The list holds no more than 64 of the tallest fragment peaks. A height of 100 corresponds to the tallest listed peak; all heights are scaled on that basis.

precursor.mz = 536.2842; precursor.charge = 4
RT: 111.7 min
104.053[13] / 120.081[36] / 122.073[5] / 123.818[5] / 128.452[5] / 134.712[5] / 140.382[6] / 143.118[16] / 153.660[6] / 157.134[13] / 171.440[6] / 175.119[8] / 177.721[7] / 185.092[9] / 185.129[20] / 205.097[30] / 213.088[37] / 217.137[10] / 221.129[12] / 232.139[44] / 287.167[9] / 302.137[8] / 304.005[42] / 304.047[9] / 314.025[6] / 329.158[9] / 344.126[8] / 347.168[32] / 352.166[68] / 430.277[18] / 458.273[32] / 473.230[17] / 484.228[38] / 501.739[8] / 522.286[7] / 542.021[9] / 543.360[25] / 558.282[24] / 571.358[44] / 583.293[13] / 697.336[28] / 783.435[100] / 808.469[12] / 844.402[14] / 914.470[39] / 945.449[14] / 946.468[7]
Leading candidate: RSTILPDMIGLTFNVHN[Deamidated]GR 99%
Modified residues: deamidation on N17; Formula: C93H152N28O28S; Monoisotopic mass: 2141.1052 Da; Matched intensity: 66%; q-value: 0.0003; Taxon: Helicobacter cinaedi; Observed mass: 2141.108 Da; Order not shown by the fragments: R1-I4, P6-D7, G10-L11
Ion assignments: [(783.435, "b7"), (232.139, "y2"), (571.358, "b5"), (914.470, "b8"), (484.228, "y4"), (213.088, "PD internal"), (120.081, "imm. F"), (347.168, "y3"), (458.273, "b4"), (697.336, "y6"), (543.360, "a5"), (558.282, "y10++"), (430.277, "a4"), (473.230, "y8++"), (945.449, "y8"), (844.402, "y7"), (104.053, "imm. M"), (583.293, "y5"), (221.129, "b4-NH3++"), (185.092, "PD-CO internal"), (329.158, "y3-H2O"), (344.126, "PDM internal"), (175.119, "y1")]

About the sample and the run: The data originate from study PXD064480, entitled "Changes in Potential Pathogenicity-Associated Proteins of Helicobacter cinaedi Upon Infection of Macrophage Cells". The material is from Helicobacter cinaedi CCUG 18818 = ATCC BAA-847. Bacterial cells lysed in SDS/urea, reduced with DTT, alkylated with iodoacetamide, trypsin digested, StageTip desalted; nanoLC on 50 cm C18 column, Q Exactive HF-X DDA top-15 HCD; Mascot and X! Tandem search. Digestion was done with trypsin.